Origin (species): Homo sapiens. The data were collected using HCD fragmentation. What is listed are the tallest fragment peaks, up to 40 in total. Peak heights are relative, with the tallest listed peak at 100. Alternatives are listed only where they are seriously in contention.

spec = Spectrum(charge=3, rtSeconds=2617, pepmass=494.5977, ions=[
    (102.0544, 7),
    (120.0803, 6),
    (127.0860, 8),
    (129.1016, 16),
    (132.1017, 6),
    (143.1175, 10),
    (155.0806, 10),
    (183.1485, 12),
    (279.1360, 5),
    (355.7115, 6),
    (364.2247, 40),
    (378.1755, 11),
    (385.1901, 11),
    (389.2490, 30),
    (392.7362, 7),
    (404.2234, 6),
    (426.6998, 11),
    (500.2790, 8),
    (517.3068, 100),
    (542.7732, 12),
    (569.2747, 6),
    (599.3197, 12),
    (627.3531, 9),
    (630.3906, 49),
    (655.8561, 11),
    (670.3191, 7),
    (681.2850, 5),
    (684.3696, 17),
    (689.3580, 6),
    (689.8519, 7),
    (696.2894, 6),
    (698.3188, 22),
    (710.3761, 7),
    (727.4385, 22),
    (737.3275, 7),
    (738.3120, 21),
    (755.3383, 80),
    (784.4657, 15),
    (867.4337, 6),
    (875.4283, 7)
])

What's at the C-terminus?
L/I (leucine or isoleucine).

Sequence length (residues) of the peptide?
It has 13 residues.

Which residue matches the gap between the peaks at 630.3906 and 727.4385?
The two peaks differ by 97.0479; this matches proline (P), residue mass 97.0528.

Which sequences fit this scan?
NNRPSEGPLQTRL 0.99

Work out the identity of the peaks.
102.0544 imm E; 127.0860 int GP-CO; 132.1017 y1; 155.0806 int GP; 355.7115 y6-NH3(2+); 364.2247 y6(2+); 378.1755 b7(2+); 385.1901 b3; 389.2490 y3; 392.7362 y7(2+); 426.6998 b8(2+); 500.2790 y4-NH3; 517.3068 y4; 569.2747 b5; 627.3531 y11(2+); 630.3906 y5; 670.3191 a6; 681.2850 b6-NH3; 684.3696 y12(2+); 698.3188 b6; 727.4385 y6; 737.3275 b7-H2O; 738.3120 b7-NH3; 755.3383 b7; 784.4657 y7

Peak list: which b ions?
b3, b5, b6, b7 and b8.

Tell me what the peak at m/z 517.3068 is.
m/z 517.3068 is labelled y4, which refers to the last 4 residues (QTRL), charge 1+.